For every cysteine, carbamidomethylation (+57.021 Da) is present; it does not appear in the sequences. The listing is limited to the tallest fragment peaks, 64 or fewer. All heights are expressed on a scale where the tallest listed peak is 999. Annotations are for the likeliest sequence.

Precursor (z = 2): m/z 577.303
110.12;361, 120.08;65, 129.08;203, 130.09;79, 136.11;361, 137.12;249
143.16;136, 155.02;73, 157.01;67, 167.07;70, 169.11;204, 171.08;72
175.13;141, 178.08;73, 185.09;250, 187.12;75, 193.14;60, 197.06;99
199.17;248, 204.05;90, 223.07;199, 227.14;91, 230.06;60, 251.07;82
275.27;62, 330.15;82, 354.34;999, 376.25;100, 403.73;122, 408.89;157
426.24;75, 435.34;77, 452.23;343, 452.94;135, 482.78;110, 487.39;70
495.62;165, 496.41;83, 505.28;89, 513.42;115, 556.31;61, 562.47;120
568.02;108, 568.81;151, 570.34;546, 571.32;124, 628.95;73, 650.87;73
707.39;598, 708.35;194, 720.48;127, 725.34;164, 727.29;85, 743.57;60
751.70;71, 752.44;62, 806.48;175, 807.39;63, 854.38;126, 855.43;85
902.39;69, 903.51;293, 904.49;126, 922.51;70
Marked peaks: 185.09 -> y1 +R[Label:13C(6)15N(4)], 426.24 -> y3 +QL, 513.42 -> y4 +S, 570.34 -> y5 +G, 707.39 -> y6 +H, 354.34 -> y6++, 806.48 -> y7 +V, 403.73 -> y7++, 903.51 -> y8 +P, 452.23 -> y8++, 251.07 -> b2 +YS, 167.07 -> y1-H2O, 330.15 -> b3-H2O, 223.07 -> a2, 556.31 -> a5, 110.12 -> imm. H, 571.32 -> y5 iso1, 708.35 -> y6 iso1, 807.39 -> y7 iso1, 904.49 -> y8 iso1
Proposed peptide: YSPVHGSQLR[Label:13C(6)15N(4)]
Reliability: very strong
Not ruled out: n/a
Formula: C44[13C]6H78N12[15N]4O15
Monoisotopic mass: 1152.5915 Da
Backbone bonds with an ion: 7 of 9
From protein: Ankyrin repeat and LEM domain-containing protein 2 (ANKLE2, Q86XL3)
Protein positions: 918-927
Taxon: Homo sapiens
Neutral mass: 1152.591 Da
Residues the ladder does not order: Y1-S2, Q8-L9

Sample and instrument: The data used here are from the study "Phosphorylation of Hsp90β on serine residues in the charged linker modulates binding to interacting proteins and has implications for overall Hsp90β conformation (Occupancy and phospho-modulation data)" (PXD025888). The sample analysed here came from Homo sapiens. Instrument of acquisition: Orbitrap Fusion. Fragment masses are of low resolution, good to about 0.5 m/z.